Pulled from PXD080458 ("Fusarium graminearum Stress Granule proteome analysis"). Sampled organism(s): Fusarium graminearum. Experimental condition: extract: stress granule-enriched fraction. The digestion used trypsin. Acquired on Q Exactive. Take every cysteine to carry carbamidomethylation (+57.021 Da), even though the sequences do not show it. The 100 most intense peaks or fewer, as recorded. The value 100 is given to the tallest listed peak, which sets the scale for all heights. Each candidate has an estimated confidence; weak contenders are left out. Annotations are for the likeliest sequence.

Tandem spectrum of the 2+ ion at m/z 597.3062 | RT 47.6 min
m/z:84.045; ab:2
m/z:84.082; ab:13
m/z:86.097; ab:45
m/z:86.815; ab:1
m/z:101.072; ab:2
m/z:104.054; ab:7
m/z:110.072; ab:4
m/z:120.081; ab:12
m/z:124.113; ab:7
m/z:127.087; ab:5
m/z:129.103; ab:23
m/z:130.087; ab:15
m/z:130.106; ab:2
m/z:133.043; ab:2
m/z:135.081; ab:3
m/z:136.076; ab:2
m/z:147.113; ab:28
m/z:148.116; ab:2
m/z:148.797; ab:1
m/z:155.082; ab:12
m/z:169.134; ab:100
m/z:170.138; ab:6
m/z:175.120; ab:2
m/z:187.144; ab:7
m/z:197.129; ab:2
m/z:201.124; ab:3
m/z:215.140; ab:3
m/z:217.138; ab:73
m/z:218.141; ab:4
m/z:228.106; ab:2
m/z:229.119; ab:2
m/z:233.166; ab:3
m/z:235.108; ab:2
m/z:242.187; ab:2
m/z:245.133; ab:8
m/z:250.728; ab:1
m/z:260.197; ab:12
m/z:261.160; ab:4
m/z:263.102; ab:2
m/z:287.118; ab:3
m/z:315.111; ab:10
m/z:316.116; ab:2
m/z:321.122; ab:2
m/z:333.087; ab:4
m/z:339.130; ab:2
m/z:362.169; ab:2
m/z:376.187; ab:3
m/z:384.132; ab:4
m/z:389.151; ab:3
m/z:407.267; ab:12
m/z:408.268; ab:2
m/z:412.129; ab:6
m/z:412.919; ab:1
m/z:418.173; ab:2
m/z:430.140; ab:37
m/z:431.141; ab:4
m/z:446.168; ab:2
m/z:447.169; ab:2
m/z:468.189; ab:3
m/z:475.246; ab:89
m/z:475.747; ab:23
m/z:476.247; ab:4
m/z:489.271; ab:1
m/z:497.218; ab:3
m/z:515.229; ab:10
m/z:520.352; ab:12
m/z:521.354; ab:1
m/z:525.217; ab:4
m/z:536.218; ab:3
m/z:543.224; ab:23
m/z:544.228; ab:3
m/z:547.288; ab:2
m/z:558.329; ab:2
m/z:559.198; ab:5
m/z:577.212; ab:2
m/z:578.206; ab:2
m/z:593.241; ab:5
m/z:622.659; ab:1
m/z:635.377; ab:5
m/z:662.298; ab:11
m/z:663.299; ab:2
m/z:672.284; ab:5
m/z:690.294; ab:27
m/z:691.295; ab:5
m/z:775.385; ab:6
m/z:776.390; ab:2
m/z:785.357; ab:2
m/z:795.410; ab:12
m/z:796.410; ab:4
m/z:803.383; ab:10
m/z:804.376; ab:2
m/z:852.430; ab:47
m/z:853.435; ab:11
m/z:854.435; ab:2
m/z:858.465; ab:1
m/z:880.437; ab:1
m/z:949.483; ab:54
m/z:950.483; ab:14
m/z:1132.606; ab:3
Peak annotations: 84.082 is imm(K-NH3); 86.097 is imm(L/I); 104.054 is imm(M); 120.081 is imm(F); 127.087 is PG-CO internal; 129.103 is y1-H2O+; 130.087 is y1-NH3+; 130.106 is y1-H2O+ isotope; 133.043 is imm(C(cam)); 147.113 is y1+; 148.116 is y1+ isotope; 155.082 is PG internal; 201.124 is DI-CO internal; 217.138 is a2+; 218.141 is a2+ isotope; 229.119 is DI internal; 233.166 is IF-CO internal; 242.187 is y2-H2O+; 245.133 is b2+; 260.197 is y2+; 261.160 is IF internal; 315.111 is PGC internal; 316.116 is PGC internal isotope; 333.087 is GCD internal; 376.187 is DIF internal; 389.151 is CDI internal; 407.267 is y3+; 408.268 is y3+ isotope; 430.140 is PGCD internal; 431.141 is PGCD internal isotope; 446.168 is GCDI internal; 475.246 is y8++; 475.747 is y8++ isotope; 476.247 is y8++ 2nd isotope; 489.271 is DIFI internal; 520.352 is y4+; 521.354 is y4+ isotope; 536.218 is CDIF internal; 543.224 is PGCDI internal; 544.228 is PGCDI internal isotope; 635.377 is y5+; 690.294 is PGCDIF internal; 691.295 is PGCDIF internal isotope; 795.410 is y6+; 796.410 is y6+ isotope; 852.430 is y7+; 853.435 is y7+ isotope; 854.435 is y7+ 2nd isotope; 949.483 is y8+; 950.483 is y8+ isotope
Best hit: LMPGCDIFIK (confidence 99%)
Theoretical neutral mass: 1192.5984 Da
Precursor mass error: -0.5 ppm
Share of listed intensity explained: 73%
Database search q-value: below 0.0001
Protein: Ribosomal protein L5 C-terminal domain-containing protein (FUG_LOCUS421445, A0A2H3HU00)
Location: 319-328
Organism: Gibberella zeae
Order taken from the database: L1-M2